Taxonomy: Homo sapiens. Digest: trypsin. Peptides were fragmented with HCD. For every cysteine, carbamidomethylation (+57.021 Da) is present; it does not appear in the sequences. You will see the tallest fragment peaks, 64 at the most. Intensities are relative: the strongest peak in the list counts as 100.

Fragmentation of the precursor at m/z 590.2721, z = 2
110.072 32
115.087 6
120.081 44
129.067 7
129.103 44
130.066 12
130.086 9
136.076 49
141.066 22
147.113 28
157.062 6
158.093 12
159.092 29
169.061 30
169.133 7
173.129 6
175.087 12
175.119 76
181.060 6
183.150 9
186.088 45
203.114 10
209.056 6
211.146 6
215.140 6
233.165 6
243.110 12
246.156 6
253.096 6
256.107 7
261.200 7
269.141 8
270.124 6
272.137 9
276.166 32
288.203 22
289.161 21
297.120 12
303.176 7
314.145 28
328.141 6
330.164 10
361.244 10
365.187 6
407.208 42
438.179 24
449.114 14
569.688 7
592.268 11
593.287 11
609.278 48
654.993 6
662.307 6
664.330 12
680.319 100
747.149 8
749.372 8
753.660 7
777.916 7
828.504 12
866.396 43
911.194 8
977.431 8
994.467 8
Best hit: ANQWAWM(+15.99)TR, probability 0.95
Elemental formula: C52H74N16O14S
Calculated mass: 1178.5291 Da
Backbone bonds with an ion: 6 of 8
Source protein: Tigger transposable element-derived protein 6 (TIGD6, Q17RP2)
Residues: 250-258
Organism: Homo sapiens
Measured neutral mass: 1178.530 Da
Order not shown by the fragments: A1-N2, W6-M7
Annotation: 158.093 [a(2)], 159.092 [W immonium], 169.061 [b(2)-NH3], 175.119 [y(1)], 186.088 [b(2)], 243.110 [NQ internal], 276.166 [y(2)], 297.120 [b(3)-NH3], 314.145 [b(3)], 609.278 [y(4)], 662.307 [y(5)-H2O], 680.319 [y(5)], 866.396 [y(6)], 977.431 [y(7)-NH3], 994.467 [y(7)]